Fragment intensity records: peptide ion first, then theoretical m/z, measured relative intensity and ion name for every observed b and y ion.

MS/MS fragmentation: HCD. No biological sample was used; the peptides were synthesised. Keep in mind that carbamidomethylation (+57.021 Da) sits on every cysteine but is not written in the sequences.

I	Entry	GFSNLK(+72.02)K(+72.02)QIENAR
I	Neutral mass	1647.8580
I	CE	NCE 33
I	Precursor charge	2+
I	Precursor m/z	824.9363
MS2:
175.12 : 179 (y1+)
205.10 : 163 (b2+)
246.16 : 69 (y2+)
292.13 : 56 (b3+)
360.20 : 225 (y3+)
406.17 : 37 (b4+)
489.24 : 326 (y4+)
519.26 : 109 (b5+)
565.81 : 50 (y8++)
602.33 : 275 (y5+)
622.35 : 14 (y9++)
719.37 : 55 (b6+)
730.38 : 564 (y6+)
919.49 : 23 (b7+)
930.50 : 999 (y7+)
1047.55 : 21 (b8+)
1130.62 : 819 (y8+)
1243.70 : 222 (y9+)
1357.74 : 96 (y10+)
1444.78 : 74 (y11+)
$$$$

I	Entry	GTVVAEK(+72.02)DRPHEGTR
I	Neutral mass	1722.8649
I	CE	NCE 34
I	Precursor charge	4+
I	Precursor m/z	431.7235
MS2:
159.08 : 101 (b2+)
175.12 : 236 (y1+)
258.14 : 33 (b3+)
276.17 : 24 (y2+)
284.82 : 7 (y7+++)
300.15 : 22 (y5++)
333.19 : 172 (y3+)
348.67 : 23 (y6++)
357.21 : 9 (b4+)
389.87 : 41 (y9+++)
426.73 : 269 (y7++)
432.88 : 46 (y10+++)
456.56 : 111 (y11+++)
462.23 : 85 (y4+)
484.24 : 166 (y8++)
489.58 : 20 (y12+++)
584.30 : 398 (y9++)
599.29 : 30 (y5+)
648.82 : 470 (y10++)
684.34 : 999 (y11++)
696.34 : 147 (y6+)
696.35 : 147 (b12++)
733.87 : 135 (y12++)
$$$$

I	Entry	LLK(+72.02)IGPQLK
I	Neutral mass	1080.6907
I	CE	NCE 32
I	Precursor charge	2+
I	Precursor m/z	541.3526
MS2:
147.11 : 451 (y1+)
227.18 : 237 (b2+)
260.20 : 152 (y2+)
271.67 : 6 (y5++)
328.21 : 6 (y6++)
347.73 : 4 (b6++)
388.26 : 17 (y3+)
427.29 : 460 (b3+)
428.27 : 351 (y7++)
484.81 : 108 (y8++)
485.31 : 238 (y4+)
540.38 : 14 (b4+)
542.33 : 999 (y5+)
597.40 : 56 (b5+)
655.41 : 790 (y6+)
694.45 : 2 (b6+)
822.51 : 23 (b7+)
855.53 : 630 (y7+)
935.59 : 3 (b8+)
968.61 : 102 (y8+)
$$$$

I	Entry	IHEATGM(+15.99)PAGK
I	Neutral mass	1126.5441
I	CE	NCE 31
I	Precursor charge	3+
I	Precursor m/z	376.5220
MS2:
147.11 : 57 (y1+)
186.62 : 211 (y4++)
204.13 : 362 (y2+)
226.12 : 104 (b4++)
251.15 : 135 (b2+)
260.13 : 16 (y5++)
275.17 : 199 (y3+)
276.64 : 21 (b5++)
305.15 : 13 (b6++)
339.17 : 23 (y7++)
372.22 : 999 (y4+)
378.67 : 7 (b7++)
380.19 : 97 (b3+)
451.23 : 40 (b4+)
519.26 : 45 (y5+)
552.28 : 19 (b5+)
576.28 : 40 (y6+)
609.30 : 519 (b6+)
756.33 : 33 (b7+)
$$$$

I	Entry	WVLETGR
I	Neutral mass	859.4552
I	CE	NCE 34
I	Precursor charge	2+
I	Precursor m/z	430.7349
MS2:
175.12 : 157 (y1+)
232.14 : 39 (y2+)
286.15 : 81 (b2+)
333.19 : 272 (y3+)
399.24 : 5 (b3+)
462.23 : 241 (y4+)
575.31 : 999 (y5+)
674.38 : 406 (y6+)
$$$$

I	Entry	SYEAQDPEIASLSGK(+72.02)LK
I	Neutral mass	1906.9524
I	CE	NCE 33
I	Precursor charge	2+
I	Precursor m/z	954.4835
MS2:
147.11 : 84 (y1+)
251.10 : 474 (b2+)
260.20 : 116 (y2+)
380.15 : 357 (b3+)
451.18 : 151 (b4+)
460.31 : 60 (y3+)
517.33 : 133 (y4+)
579.24 : 30 (b5+)
604.37 : 201 (y5+)
607.85 : 23 (y11++)
694.27 : 51 (b6+)
717.45 : 111 (y6+)
804.48 : 255 (y7+)
875.52 : 402 (y8+)
988.60 : 170 (y9+)
1033.45 : 16 (b9+)
1117.65 : 56 (y10+)
1214.70 : 999 (y11+)
1329.73 : 287 (y12+)
1391.63 : 19 (b13+)
1457.78 : 52 (y13+)
1528.82 : 72 (y14+)
$$$$

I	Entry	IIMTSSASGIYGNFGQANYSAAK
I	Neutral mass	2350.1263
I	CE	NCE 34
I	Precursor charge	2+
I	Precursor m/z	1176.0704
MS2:
147.11 : 246 (y1+)
218.15 : 296 (y2+)
227.18 : 909 (b2+)
289.19 : 190 (y3+)
358.22 : 117 (b3+)
376.22 : 420 (y4+)
459.26 : 192 (b4+)
539.28 : 320 (y5+)
653.33 : 258 (y6+)
724.36 : 586 (y7+)
909.44 : 619 (y9+)
1056.51 : 417 (y10+)
1170.55 : 345 (y11+)
1227.58 : 698 (y12+)
1390.64 : 999 (y13+)
1560.74 : 289 (y15+)
1647.78 : 321 (y16+)
$$$$

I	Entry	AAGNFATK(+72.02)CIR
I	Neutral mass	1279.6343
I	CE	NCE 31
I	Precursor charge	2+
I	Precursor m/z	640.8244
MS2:
143.08 : 261 (b2+)
175.12 : 999 (y1+)
200.10 : 148 (b3+)
288.20 : 85 (y2+)
314.15 : 50 (b4+)
461.21 : 96 (b5+)
532.25 : 34 (b6+)
553.77 : 87 (b10++)
833.42 : 2 (b8+)
993.45 : 8 (b9+)
1138.57 : 37 (y9+)
1209.60 : 3 (y10+)
$$$$